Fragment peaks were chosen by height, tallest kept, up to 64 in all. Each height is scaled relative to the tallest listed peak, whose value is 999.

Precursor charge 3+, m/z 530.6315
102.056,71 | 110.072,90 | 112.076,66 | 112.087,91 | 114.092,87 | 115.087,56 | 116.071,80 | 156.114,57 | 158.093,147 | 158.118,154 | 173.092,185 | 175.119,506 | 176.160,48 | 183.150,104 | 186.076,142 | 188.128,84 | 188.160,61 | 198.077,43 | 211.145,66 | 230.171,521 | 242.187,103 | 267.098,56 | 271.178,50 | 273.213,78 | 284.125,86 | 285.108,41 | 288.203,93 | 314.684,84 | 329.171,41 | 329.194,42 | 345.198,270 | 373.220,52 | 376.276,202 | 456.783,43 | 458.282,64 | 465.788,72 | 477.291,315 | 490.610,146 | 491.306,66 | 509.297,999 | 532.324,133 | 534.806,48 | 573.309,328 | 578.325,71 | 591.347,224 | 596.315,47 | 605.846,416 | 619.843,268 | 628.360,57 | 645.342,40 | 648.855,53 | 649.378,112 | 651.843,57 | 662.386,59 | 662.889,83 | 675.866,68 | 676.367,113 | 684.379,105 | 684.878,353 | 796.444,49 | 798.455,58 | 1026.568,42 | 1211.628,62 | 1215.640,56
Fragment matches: immonium R-NH3 at 112.09, y1-NH3 at 158.09, y1 at 175.12, cleaved tag at 230.17, y2-NH3 at 271.18, y2 at 288.20, b1 at 345.20, b4-H2O++ at 456.78, b2 at 458.28, b4++ at 465.79, p-CH4SO+++ at 509.30, b3 at 573.31, b7++ at 578.33, y6-CH4SO at 596.32, b8++ at 651.84
Best hit: (+229.16)-DLDK(+229.16)AD(-18.01)GM(+15.99)IR
Reliability: 0.85
Molecular formula: C62[13C]8H118N16[15N]2O21S | Calculated mass: 1588.8649 Da | Bonds covered: 7 of 9 | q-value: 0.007 | Order not shown by the fragments: A5-G7

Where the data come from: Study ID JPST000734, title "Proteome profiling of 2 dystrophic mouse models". Species of origin: Mus musculus. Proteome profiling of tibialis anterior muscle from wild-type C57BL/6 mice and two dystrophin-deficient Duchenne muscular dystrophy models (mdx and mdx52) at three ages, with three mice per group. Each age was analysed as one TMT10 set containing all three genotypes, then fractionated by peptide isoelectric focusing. Muscle cryosections lysed in SDS, filter-aided digestion with trypsin, TMT10plex labelling, IPG-IEF pH 3.7-4.9 peptide fractionation; nanoLC C18 with DMSO/formic acid gradient, Q Exactive data-dependent top-5 HCD. Experimental condition: strain: C57BL/6 background; material: tibialis anterior muscle; health: mixed: healthy and Duchenne muscular dystrophy models; multiplexed genotypes: wild type, mdx, mdx52 (3 mice each); fraction: IEF fraction 37. Cleavage enzyme: trypsin. Fragment spectra were generated by HCD and measured on Q Exactive.